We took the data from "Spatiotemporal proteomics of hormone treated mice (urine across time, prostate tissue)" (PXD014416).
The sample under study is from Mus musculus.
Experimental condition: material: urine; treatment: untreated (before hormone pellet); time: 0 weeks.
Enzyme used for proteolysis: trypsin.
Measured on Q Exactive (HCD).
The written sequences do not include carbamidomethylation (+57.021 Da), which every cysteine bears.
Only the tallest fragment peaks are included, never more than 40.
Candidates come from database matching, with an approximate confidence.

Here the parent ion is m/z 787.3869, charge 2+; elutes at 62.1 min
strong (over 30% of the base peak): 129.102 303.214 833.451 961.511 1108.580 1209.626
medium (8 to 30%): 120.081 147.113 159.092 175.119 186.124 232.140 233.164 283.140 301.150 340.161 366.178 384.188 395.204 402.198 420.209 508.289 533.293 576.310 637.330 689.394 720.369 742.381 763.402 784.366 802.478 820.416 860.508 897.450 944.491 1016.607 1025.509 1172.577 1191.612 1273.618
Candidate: DGKTFQLM(+15.99)ELYGR
Conf.: 99%
Mods: oxidation on M8 | Calculated monoisotopic mass: 1572.7606 Da | Precursor error: -0.9 ppm | Explained intensity: 58% | Bonds covered: 10 of 12 | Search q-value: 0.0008 | Precursor neutral mass: 1572.759 Da
Annotated peaks: 175.119 is y1, 232.140 is y2, 395.204 is y3, 508.289 is y4, 637.330 is y5, 784.366 is y6, 897.450 is y7, 1025.509 is y8, 1172.577 is y9, 1273.618 is y10, 301.150 is b3, 402.198 is b4, 720.369 is y6-CH4SO, 833.451 is y7-CH4SO, 961.511 is y8-CH4SO, 1108.580 is y9-CH4SO, 1209.626 is y10-CH4SO, 283.140 is b3-H2O, 384.188 is b4-H2O, 120.081 is imm F